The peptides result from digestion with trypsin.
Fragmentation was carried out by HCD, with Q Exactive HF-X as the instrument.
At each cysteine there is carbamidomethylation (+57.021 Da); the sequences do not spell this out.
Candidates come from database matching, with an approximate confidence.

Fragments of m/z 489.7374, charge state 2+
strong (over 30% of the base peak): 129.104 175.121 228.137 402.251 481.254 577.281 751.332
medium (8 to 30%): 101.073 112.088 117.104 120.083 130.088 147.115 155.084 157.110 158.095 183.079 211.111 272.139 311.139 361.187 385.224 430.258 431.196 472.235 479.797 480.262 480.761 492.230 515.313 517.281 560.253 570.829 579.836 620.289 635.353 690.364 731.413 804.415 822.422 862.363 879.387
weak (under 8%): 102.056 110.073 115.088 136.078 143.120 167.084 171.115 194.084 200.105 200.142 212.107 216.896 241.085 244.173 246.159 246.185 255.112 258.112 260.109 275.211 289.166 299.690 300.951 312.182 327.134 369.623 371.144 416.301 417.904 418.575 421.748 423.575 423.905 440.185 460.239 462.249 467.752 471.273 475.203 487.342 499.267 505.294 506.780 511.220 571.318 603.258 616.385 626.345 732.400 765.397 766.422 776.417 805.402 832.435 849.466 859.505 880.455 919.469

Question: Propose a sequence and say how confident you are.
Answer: VQMQMGER (99%)

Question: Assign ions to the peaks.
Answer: 751.332 y6; 175.121 y1; 228.137 b2; 620.289 y5; 492.230 y4; 431.196 y7-H2O++; 211.111 b2-NH3; 101.073 imm(Q); 862.363 y7-NH3; 361.187 y3; 157.110 y1-H2O; 112.088 imm(R-NH3); 879.387 y7; 158.095 y1-NH3; 200.142 a2; 102.056 imm(E); 475.203 y4-NH3; 603.258 y5-NH3

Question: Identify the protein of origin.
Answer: bis(5'-nucleosyl)-tetraphosphatase (symmetrical) (yqeK, A0AAW8R8Q5, Carnobacterium divergens), residues 23 to 30; the same sequence is also encoded elsewhere (other genes: 1).

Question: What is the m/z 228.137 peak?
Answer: For m/z 228.137, the assignment is b2: the first 2 residues (VQ), charge 1+.